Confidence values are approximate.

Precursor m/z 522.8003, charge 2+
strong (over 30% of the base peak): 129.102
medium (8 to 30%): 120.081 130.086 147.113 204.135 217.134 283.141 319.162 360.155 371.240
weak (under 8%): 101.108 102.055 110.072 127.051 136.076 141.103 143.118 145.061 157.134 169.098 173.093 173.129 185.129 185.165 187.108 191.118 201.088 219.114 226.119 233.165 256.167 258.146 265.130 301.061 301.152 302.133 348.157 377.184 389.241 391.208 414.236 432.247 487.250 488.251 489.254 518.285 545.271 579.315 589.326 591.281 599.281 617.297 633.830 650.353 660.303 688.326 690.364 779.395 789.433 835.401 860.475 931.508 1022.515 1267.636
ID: IAAVTAELEK - 0.90
Mods: none; Formula: C46H81N11O16; Calculated monoisotopic mass: 1043.5863 Da; Precursor error: -0.2 ppm; Matched intensity: 41%; Measured neutral mass: 1043.586 Da; Order taken from the database: L8-E9
Peaks accounted for:
101.108,Imm-K
102.055,Imm-E
129.102,y1-H2O
130.086,y1-NH3
147.113,y1
157.134,a2
185.129,b2
256.167,b3
258.146,y2-H2O
389.241,y3
518.285,y4
589.326,y5
690.364,y6
789.433,y7
860.475,y8
931.508,y9

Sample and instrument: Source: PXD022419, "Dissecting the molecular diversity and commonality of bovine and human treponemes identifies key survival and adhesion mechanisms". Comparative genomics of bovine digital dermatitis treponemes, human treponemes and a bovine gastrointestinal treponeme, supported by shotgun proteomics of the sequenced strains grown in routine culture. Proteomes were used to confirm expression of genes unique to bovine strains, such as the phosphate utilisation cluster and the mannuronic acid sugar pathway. Experimental condition: material: cell pellet. Protein digestion was performed with trypsin. Instrument = Q Exactive.